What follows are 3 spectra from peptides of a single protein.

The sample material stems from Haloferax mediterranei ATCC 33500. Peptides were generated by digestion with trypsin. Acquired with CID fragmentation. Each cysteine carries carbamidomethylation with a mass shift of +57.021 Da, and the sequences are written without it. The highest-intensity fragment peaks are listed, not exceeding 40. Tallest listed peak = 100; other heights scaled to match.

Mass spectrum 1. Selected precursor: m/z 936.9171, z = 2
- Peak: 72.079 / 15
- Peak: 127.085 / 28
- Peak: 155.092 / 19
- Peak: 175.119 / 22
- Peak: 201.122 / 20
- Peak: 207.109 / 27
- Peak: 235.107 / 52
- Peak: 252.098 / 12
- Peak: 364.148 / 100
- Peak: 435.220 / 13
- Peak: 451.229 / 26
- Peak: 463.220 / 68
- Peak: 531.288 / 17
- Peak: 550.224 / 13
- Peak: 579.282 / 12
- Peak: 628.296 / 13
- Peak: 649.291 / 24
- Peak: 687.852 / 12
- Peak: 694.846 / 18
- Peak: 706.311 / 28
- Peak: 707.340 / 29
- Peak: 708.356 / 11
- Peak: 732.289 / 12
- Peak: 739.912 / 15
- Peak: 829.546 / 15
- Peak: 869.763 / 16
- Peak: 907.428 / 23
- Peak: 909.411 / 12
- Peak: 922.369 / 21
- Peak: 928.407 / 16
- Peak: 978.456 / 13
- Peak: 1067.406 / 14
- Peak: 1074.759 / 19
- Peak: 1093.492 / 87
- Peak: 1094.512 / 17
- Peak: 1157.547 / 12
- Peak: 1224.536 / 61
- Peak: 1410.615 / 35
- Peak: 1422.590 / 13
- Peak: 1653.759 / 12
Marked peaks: imm V = 72.079, y1 = 175.119, a2 = 207.109, b2 = 235.107, b3 = 364.148, a4 = 435.220, y3 = 451.229, b4 = 463.220, y4 = 579.282, b5 = 649.291, y5 = 707.340, y7 = 907.428, prec-NH3++ = 928.407, y8 = 978.456, y9 = 1093.492, y10 = 1224.536, y11 = 1410.615, b12 = 1422.590
Hits:
1) AYEVWMN[Deamidated]AAEQQFER (0.99)

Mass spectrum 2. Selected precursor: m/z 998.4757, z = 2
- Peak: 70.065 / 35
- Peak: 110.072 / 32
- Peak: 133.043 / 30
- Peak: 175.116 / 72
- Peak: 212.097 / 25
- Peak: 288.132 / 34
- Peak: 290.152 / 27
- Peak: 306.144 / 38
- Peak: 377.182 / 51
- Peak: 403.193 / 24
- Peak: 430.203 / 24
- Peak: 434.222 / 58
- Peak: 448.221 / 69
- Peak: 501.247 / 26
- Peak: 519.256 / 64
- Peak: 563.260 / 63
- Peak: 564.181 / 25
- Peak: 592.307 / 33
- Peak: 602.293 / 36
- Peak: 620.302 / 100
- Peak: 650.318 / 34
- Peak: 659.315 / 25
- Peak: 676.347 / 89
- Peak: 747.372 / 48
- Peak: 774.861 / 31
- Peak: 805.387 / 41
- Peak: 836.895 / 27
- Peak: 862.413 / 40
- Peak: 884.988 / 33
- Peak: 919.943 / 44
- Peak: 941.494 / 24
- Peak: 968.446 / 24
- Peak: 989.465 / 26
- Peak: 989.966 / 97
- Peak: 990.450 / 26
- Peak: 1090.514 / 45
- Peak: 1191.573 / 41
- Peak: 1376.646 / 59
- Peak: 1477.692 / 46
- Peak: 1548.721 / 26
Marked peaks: y1 = 175.116, b3-H2O = 288.132, internal AFA = 290.152, b3 = 306.144, b4 = 377.182, b5-H2O = 430.203, y3 = 434.222, b5 = 448.221, b6-H2O = 501.247, b6 = 519.256, y4 = 563.260, a7 = 592.307, b7-H2O = 602.293, b7 = 620.302, b8-H2O = 659.315, y5 = 676.347, y6 = 747.372, y14++ = 774.861, b9 = 805.387, y16-H2O++ = 836.895, y7 = 862.413, prec-H2O++ = 989.465, prec-NH3++ = 989.966, y9 = 1090.514, y10 = 1191.573, y12 = 1376.646, y13 = 1477.692, y14 = 1548.721
Hits:
1) SAFAAATGQTVEDALEMQR (0.99)

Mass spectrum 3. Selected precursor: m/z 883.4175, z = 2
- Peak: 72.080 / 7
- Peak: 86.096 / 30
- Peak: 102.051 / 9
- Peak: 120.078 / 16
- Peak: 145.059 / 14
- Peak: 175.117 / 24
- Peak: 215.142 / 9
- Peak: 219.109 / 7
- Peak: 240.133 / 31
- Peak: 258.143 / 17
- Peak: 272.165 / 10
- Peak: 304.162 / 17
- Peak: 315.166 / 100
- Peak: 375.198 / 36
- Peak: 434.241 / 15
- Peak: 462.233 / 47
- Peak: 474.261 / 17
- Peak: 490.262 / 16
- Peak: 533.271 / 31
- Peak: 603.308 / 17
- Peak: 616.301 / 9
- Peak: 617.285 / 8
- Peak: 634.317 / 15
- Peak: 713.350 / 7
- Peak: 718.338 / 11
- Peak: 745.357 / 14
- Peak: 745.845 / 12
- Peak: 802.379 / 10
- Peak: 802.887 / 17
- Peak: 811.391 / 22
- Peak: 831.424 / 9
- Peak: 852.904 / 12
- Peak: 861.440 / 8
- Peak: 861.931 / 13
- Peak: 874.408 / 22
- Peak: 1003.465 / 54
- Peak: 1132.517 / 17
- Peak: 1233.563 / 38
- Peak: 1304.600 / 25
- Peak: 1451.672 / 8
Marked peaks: imm V = 72.080, imm L/I = 86.096, imm F = 120.078, b1 = 145.059, y1 = 175.117, b2-H2O = 240.133, b2 = 258.143, y2 = 304.162, b3 = 315.166, y3 = 375.198, a4 = 434.241, b4 = 462.233, y4 = 474.261, b5 = 533.271, y5 = 603.308, b6-H2O = 616.301, y11++ = 617.285, b6 = 634.317, y6 = 718.338, b7-H2O = 745.357, y14-H2O++ = 745.845, b8-H2O = 802.379, y15-NH3++ = 802.887, y15++ = 811.391, y7 = 831.424, prec-H2O++ = 874.408, y9 = 1003.465, y10 = 1132.517, y11 = 1233.563, y12 = 1304.600, y13 = 1451.672
Hits:
1) [Carbamyl]-TLGFATEGDIDEVAER (0.90)

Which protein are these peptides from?
Poly(3-hydroxyalkanoate) polymerase subunit PhaE (phaE, I3R9Z3).

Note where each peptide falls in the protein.
AYEVWMNAAEQQFER (63-77), SAFAAATGQTVEDALEMQR (111-129), TLGFATEGDIDEVAER (141-156).

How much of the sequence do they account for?
The protein has 182 residues and they cover 50 of them (27%).